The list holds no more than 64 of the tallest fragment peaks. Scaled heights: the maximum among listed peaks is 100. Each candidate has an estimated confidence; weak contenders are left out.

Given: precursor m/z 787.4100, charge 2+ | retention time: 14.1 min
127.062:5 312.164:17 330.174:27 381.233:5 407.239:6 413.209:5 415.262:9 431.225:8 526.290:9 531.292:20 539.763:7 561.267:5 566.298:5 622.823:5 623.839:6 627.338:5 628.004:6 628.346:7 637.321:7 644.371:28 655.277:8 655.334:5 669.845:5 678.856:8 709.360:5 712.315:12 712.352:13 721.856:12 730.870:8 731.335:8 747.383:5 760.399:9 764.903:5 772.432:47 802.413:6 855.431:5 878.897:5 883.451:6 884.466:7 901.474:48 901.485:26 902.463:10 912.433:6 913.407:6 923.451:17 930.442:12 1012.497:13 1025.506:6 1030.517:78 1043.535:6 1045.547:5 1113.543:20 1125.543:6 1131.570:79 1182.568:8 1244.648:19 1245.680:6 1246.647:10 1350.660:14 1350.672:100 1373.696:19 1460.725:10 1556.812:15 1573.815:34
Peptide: ISELTEEQIDQLR [confident]
Mods: none
Elemental formula: C66H112N18O26
Monoisotopic mass: 1572.7995 Da
Precursor error: +3.8 ppm
Matched intensity: 53%
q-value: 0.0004
Precursor neutral mass: 1572.805 Da
Order taken from the database: D10-R13
Labelled peaks: [(526.290, "b5-H2O"), (531.292, "y4"), (622.823, "y10^2"), (627.338, "y5-NH3"), (644.371, "y5"), (655.334, "b6-H2O"), (721.856, "y12-H2O^2"), (730.870, "y12^2"), (772.432, "y6"), (883.451, "y7-H2O"), (901.474, "y7"), (912.433, "b8-H2O"), (913.407, "b8-NH3"), (930.442, "b8"), (1012.497, "y8-H2O"), (1025.506, "b9-H2O"), (1030.517, "y8"), (1043.535, "b9"), (1113.543, "y9-H2O"), (1131.570, "y9"), (1244.648, "y10"), (1373.696, "y11"), (1460.725, "y12"), (1573.815, "precursor")]

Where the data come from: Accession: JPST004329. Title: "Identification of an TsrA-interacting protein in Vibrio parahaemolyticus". Recorded for this sample: organism: Vibrio parahaemolyticus; strain: RIMD2210633. Proteins were subjected to digestion with trypsin.